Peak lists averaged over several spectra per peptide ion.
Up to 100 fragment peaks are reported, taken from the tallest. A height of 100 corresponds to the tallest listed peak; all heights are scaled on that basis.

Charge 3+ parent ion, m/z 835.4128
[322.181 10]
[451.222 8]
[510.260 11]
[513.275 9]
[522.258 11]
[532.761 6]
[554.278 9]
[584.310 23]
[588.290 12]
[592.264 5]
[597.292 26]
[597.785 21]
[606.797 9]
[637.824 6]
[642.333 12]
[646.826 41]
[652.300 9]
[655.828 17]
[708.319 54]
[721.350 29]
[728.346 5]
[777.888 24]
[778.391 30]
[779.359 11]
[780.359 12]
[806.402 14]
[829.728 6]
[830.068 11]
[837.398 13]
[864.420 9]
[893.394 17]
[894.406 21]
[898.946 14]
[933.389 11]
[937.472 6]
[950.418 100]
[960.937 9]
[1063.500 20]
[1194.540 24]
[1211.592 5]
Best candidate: VYHIAPPGTTSSVMLGNAGEAEFR - 99%
Modified residues: none; Formula: C110H170N30O35S; Bond coverage: 12 of 23; Residues whose order the peaks leave open: V1-I4, P6-S12, G19-E20, F23-R24
Peaks accounted for: 322.181 -> y2; 451.222 -> y3; 510.260 -> b10-H2O^2; 513.275 -> b4; 522.258 -> y4; 584.310 -> b5; 597.292 -> b12-H2O^2; 597.785 -> b12-H2O^2 13C; 646.826 -> b13-H2O^2; 655.828 -> b13^2; 708.319 -> y6; 721.350 -> b14^2; 777.888 -> b15^2; 778.391 -> b15^2 13C; 779.359 -> y7; 806.402 -> b16^2; 829.728 -> parent-NH3^3; 830.068 -> parent-NH3^3 13C; 893.394 -> y8; 898.946 -> b18^2; 933.389 -> y9-NH3; 950.418 -> y9; 960.937 -> y19^2; 1063.500 -> y10; 1194.540 -> y11; 1211.592 -> b12

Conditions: The origin of the sample is Zea mays. Ion dissociation was performed by CID.